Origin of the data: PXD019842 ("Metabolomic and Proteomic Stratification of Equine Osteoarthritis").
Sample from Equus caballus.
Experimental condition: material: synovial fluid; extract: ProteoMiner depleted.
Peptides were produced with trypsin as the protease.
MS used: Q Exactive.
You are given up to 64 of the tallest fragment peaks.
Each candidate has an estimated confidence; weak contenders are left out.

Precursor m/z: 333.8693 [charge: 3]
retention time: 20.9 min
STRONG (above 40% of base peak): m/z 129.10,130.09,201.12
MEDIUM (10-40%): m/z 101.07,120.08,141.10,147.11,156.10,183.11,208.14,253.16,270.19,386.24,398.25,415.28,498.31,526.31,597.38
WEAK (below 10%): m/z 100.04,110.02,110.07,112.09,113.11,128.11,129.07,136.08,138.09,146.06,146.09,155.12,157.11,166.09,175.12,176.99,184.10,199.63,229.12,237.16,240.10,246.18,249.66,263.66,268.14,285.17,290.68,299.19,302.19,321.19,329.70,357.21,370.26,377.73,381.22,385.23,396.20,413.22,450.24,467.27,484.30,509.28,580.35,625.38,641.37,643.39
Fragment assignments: 147.11 = y1, 246.18 = y2, 329.70 = y5++, 386.24 = y6++, 229.12 = b2, 129.10 = y1-H2O, 130.09 = y1-NH3, 357.21 = y3-NH3, 641.37 = y5-NH3, 321.19 = y5-NH3++, 377.73 = y6-NH3++, 201.12 = a2, 398.25 = internal LRQ, 413.22 = internal RQQ, 526.31 = internal LRQQ, 101.07 = Q immonium, 112.09 = R-NH3 immonium
Candidate peptides: {"DLLRQQVK": "60%", "LRQQIDVK": "35%"}
Different peptides fit this precursor.
Precursor neutral mass: 998.586 Da